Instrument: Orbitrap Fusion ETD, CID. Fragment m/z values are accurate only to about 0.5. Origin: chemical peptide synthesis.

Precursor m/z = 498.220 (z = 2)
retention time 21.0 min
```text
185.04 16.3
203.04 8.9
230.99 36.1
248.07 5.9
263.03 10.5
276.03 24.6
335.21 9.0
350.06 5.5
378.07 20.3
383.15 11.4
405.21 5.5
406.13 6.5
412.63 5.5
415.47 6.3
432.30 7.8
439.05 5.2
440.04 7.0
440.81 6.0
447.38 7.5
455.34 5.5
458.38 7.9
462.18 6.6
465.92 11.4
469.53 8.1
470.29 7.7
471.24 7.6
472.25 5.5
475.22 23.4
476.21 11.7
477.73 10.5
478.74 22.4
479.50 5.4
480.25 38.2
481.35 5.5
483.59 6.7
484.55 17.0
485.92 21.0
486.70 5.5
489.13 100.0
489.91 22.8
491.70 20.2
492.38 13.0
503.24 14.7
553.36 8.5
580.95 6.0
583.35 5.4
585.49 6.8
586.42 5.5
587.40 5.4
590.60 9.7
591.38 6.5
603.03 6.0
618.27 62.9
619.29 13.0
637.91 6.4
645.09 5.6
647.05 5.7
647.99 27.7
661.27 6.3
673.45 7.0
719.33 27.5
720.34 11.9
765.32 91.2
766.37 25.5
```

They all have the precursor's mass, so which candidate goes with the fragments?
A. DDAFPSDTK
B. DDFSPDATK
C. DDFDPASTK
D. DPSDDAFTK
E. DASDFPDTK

C

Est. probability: 99%
Annotation: {"489.13": "prec-H2O²⁺", "765.32": "y7", "618.27": "y6", "230.99": "b2", "766.37": "y7 M+1", "378.07": "b3", "503.24": "y5", "619.29": "y6 M+1", "383.15": "y7²⁺", "335.21": "y3", "203.04": "a2", "406.13": "y4", "661.27": "b6", "248.07": "y2", "350.06": "a3"}